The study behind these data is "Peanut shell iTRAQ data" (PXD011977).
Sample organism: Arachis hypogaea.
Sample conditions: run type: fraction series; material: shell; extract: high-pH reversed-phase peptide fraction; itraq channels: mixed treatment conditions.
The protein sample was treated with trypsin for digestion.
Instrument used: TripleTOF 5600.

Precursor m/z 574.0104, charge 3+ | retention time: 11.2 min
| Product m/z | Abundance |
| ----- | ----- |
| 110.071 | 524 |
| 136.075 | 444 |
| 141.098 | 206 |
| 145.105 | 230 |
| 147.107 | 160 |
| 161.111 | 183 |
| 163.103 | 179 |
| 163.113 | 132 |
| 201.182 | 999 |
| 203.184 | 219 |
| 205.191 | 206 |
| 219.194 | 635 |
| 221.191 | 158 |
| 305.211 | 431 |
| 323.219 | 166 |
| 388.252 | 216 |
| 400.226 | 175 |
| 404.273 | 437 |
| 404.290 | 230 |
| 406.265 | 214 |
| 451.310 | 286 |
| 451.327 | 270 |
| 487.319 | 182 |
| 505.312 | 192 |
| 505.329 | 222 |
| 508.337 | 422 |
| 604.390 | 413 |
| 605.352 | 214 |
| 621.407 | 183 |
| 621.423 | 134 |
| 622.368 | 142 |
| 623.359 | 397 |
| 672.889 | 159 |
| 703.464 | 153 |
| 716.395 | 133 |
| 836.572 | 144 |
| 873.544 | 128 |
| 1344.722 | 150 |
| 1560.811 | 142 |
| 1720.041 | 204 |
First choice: [iTRAQ8plex]-TVVVSTAHGLK[iTRAQ8plex] (prob. 0.90); [iTRAQ8plex]-TVVVSTAHLGK[iTRAQ8plex] (prob. 0.10)
These differ by one swap of neighbours.
PTMs: an iTRAQ 8-plex tag on the N-terminus and an iTRAQ 8-plex tag on K11
Precursor error: -23.8 ppm
Intensity explained: 26%
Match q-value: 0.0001
Precursor neutral mass: 1719.009 Da
Order not fixed by the main ion series: S5-H8, G9-L10
Labelled peaks (top candidate): 110.07 [H immonium], 305.21 [whole tag], 604.39 [b3], 451.31 [y1], 505.33 [b2], 406.27 [b1], 487.32 [b2-H2O], 703.46 [b4], 621.42 [y3], 873.54 [b6-H2O]